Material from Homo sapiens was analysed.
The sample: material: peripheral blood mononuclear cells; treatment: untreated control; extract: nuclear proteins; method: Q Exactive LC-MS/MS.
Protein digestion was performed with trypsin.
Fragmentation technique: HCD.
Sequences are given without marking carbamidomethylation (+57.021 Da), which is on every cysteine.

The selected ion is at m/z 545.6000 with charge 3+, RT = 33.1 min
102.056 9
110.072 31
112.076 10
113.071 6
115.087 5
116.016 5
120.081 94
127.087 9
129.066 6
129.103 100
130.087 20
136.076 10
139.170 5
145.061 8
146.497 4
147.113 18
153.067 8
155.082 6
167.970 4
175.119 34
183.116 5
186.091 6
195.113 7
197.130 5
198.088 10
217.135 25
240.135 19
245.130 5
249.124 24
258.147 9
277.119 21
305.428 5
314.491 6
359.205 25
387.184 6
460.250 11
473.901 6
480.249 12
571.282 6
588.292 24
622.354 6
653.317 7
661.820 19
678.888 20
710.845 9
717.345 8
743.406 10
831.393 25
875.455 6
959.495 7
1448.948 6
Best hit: GSAPFSEKNEQTPSR (0.99)
Molecular formula: C68H107N21O26 | Monoisotopic mass: 1633.7696 Da | Intensity explained: 40% | Protein match: Death-inducer obliterator 1 (DIDO1, Q9BTC0) | Protein positions: 1994-2008 | Residues the ladder does not order: G1-S2, S6-E7, E10-Q11, P13-S14
Peak identities: [(102.056, "imm(E)"), (120.081, "imm(F)"), (145.061, "b2"), (175.119, "y1"), (198.088, "b3-H2O"), (359.205, "y3"), (460.250, "y4"), (473.901, "y12³⁺"), (480.249, "y8²⁺"), (571.282, "y5-NH3"), (588.292, "y10²⁺"), (653.317, "y11-NH3²⁺"), (661.820, "y11²⁺"), (717.345, "y6"), (831.393, "y7"), (959.495, "y8")]